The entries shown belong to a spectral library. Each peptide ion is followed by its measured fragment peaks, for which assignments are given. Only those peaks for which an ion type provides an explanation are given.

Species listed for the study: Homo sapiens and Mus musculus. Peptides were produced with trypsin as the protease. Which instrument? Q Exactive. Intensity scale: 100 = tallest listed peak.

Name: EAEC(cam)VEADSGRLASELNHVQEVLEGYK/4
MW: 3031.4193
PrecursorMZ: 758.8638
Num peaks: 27
310.176 4 y2+
312.118 14 b3-H2O+
330.129 5 b3+
330.165 4 internal SEL
367.198 13 y3+
371.138 5 internal EC(cam)V-H2O
389.149 5 internal EC(cam)V
472.149 17 b4-H2O+
496.238 5 y4+
571.217 4 b5-H2O+
601.314 11 y10++
609.328 7 y5+
658.335 4 y11++
708.394 5 y6+
710.371 16 y19+++
748.715 15 y20+++
772.393 33 y21+++
815.404 100 y22+++
837.435 9 y7+
848.429 48 y23+++
901.775 27 y24+++
944.790 11 y25+++
948.469 8 y8-NH3+
965.494 27 y8+
1064.562 18 y9+
1201.624 4 y10+
1222.614 5 y22++
Reliability: 0.99

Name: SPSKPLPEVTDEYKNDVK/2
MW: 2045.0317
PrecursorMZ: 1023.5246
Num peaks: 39
157.097 20 a2+
185.092 29 b2+
198.124 8 internal SK-H2O
216.133 26 internal SK
246.182 8 y2+
254.114 6 b3-H2O+
272.123 19 b3+
313.186 20 internal PSK
382.211 6 b4-H2O+
400.218 37 b4+
475.247 9 y4+
582.364 3 a6+
592.348 6 b6-H2O+
603.346 5 y5+
610.355 29 b6+
718.854 8 y12++
766.414 6 y6+
823.915 12 y14++
834.425 4 b15-H2O++
834.928 5 b15-H2O++ M+1
836.449 4 b8+
887.961 13 y15++
895.459 9 y7+
900.939 14 b16++
922.471 4 y16-H2O++
931.482 13 y16++
935.520 5 b9+
950.473 12 b17++
1014.522 25 precursor-H2O++
1111.541 7 y9+
1151.587 4 b11+
1436.689 54 y12+
1443.709 5 b13+
1549.800 7 y13+
1571.814 4 b14+
1628.815 4 y14-H2O+
1629.817 8 y14-NH3+
1646.826 100 y14+
1861.976 4 y16+
Reliability: 0.99